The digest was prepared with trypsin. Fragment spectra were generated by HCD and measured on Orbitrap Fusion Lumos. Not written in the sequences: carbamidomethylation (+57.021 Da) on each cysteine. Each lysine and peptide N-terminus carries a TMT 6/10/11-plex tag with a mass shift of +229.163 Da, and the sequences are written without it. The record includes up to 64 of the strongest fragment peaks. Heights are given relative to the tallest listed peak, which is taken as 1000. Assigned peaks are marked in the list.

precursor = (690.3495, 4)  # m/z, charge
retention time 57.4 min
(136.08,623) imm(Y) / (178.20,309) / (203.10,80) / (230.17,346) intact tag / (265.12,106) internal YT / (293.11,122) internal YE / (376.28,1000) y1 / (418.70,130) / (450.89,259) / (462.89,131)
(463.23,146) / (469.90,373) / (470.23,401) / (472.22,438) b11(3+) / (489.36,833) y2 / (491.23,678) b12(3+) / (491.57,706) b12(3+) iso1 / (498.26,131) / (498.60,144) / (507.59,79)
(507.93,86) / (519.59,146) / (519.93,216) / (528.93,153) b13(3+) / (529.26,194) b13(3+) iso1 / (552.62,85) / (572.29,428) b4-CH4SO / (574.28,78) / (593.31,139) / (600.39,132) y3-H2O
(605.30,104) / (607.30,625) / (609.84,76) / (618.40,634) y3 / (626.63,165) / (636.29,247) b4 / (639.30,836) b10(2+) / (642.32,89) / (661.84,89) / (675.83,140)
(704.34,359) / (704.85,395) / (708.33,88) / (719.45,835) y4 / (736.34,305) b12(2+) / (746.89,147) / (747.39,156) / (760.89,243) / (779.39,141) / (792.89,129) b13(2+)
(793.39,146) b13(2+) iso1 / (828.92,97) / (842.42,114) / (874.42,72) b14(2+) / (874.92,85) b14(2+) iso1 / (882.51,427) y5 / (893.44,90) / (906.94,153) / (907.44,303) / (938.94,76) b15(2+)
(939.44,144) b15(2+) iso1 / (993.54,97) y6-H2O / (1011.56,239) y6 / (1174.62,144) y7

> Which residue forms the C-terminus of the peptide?
Lysine [K].

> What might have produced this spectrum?
1. M(+15.99)SGN(+0.98)GRELGEHGLYEYTELK: good

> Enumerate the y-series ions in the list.
y1, y2, y3, y4, y5, y6 and y7.

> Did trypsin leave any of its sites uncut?
The number of missed sites is 1: after R6.

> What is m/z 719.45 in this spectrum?
m/z 719.45 is assigned as y4, that is, the last 4 residues (TELK), charge 1+.

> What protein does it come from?
Aldehyde dehydrogenase 1A1 (Aldh1a1, P24549), residues 471 to 490; the same sequence is also encoded elsewhere (other genes: 1).